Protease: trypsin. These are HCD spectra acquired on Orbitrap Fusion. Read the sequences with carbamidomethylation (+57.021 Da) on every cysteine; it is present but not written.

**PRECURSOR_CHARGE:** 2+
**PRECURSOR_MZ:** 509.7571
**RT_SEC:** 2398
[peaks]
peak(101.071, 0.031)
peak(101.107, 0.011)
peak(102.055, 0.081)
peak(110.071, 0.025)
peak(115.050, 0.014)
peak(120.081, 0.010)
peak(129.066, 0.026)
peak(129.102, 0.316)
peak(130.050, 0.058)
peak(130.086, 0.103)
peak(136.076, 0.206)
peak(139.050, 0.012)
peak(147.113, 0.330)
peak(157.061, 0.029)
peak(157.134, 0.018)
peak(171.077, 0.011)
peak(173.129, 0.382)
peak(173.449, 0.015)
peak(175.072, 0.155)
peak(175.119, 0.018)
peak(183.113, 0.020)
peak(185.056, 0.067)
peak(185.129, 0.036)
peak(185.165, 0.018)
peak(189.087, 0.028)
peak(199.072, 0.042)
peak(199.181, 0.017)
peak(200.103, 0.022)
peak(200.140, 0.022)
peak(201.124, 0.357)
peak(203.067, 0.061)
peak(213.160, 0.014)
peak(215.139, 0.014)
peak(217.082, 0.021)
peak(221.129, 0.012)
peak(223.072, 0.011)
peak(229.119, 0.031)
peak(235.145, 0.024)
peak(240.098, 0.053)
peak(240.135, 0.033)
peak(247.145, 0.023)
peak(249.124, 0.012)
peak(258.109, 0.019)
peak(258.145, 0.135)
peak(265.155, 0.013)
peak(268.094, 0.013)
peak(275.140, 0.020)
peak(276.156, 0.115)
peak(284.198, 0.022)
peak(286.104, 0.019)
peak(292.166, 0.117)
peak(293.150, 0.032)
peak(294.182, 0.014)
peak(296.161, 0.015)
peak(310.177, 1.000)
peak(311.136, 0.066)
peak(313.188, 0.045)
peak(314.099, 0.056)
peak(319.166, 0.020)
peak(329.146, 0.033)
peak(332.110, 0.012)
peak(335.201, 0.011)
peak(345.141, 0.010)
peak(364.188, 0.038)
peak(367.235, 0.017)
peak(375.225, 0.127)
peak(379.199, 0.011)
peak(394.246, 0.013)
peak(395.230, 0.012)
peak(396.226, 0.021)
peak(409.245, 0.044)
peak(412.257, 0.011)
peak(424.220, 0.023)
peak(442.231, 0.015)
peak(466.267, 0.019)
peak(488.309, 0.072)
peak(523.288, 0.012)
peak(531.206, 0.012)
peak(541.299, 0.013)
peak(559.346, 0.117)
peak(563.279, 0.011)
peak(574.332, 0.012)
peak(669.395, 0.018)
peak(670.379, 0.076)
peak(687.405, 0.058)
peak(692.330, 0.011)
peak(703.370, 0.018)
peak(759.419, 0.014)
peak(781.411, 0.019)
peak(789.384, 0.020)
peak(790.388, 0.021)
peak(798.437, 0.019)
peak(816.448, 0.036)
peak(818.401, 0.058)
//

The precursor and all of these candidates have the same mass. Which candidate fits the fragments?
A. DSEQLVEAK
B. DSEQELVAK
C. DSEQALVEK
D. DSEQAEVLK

Pick C, DSEQALVEK. Matching the b and y ions to the spectrum gives 6 for A, 6 for B, 10 for C and 8 for D.

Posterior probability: 99%
Annotation:
ion	m/z
Imm-Q	101.071
Imm-K	101.107
Imm-E	102.055
y1-18	129.102
y1-17	130.086
y1	147.113
a2	175.072
b2-18	185.056
b2	203.067
y2-18	258.145
y2	276.156
ALV internal	284.198
EQA-18 internal	311.136
QAL internal	313.188
b3-18	314.099
EQA internal	329.146
b3	332.110
y6-18^2	335.201
SEQ internal	345.141
y3	375.225
QALV internal	412.257
EQAL internal	442.231
y4	488.309
b5	531.206
y5	559.346
y6-18	669.395
y6-17	670.379
y6	687.405
y7-18	798.437
y7	816.448